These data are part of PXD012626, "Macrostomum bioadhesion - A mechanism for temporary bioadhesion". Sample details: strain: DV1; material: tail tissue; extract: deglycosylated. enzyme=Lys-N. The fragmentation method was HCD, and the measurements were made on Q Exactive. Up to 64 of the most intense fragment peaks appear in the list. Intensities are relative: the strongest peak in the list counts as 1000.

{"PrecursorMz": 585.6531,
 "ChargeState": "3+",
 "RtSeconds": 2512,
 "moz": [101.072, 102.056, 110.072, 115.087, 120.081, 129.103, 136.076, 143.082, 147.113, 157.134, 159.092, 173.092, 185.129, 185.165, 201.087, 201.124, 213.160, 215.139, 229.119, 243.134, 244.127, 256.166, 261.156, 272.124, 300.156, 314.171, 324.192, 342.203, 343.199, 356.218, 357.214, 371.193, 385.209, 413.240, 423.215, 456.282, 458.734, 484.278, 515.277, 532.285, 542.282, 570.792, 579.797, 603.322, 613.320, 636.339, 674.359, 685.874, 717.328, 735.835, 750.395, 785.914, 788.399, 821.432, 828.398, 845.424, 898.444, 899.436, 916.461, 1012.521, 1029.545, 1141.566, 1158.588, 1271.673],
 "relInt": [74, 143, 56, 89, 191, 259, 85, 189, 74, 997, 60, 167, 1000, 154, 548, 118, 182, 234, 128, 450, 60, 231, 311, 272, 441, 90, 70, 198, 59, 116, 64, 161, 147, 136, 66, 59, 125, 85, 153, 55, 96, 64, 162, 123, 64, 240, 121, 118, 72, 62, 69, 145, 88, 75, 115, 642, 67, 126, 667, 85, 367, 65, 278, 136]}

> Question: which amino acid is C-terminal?
That is lysine (K).

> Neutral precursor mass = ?
1753.937 Da [(m/z − 1.00728) × 3].

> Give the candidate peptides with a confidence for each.
1) LAAEVLELAGNAARDNK (very strong, 99%)

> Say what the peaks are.
y1 at 147.113, y2 at 261.156, y4 at 532.285, y5 at 603.322, y6 at 674.359, y7 at 788.399, y8 at 845.424, y8^2+ at 423.215, y9 at 916.461, y9^2+ at 458.734, y10 at 1029.545, y10^2+ at 515.277, y11 at 1158.588, y11^2+ at 579.797, y12 at 1271.673, y12^2+ at 636.339, y13^2+ at 685.874, y14^2+ at 750.395, y15^2+ at 785.914, y16^2+ at 821.432, b2 at 185.129, b3 at 256.166, b4 at 385.209, b5 at 484.278, y1-18 at 129.103, y2-17 at 244.127, y8-17 at 828.398, y9-18 at 898.444, y9-17 at 899.436, y10-17 at 1012.521, y11-17 at 1141.566, y11-18^2+ at 570.792, a2 at 157.134, a4 at 357.214, a5 at 456.282, int(AA-28) at 115.087, int(AA) at 143.082, int(AE-28) at 173.092, int(VL-28) at 185.165, int(AE) at 201.087, int(EV-28) at 201.124, int(VL) at 213.160, int(LE-28) at 215.139, int(EV) at 229.119, int(LE) at 243.134, int(AAE) at 272.124, int(AEV) at 300.156, int(ELA) at 314.171, int(EVL-18) at 324.192, int(EVL) at 342.203, int(LEL) at 356.218, int(AAEV) at 371.193, int(AEVL) at 413.240, imm. E at 102.056

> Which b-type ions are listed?
b2, b3, b4 and b5.

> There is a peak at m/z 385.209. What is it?
m/z 385.209 is labelled b4, which refers to the first 4 residues (LAAE), charge 1+.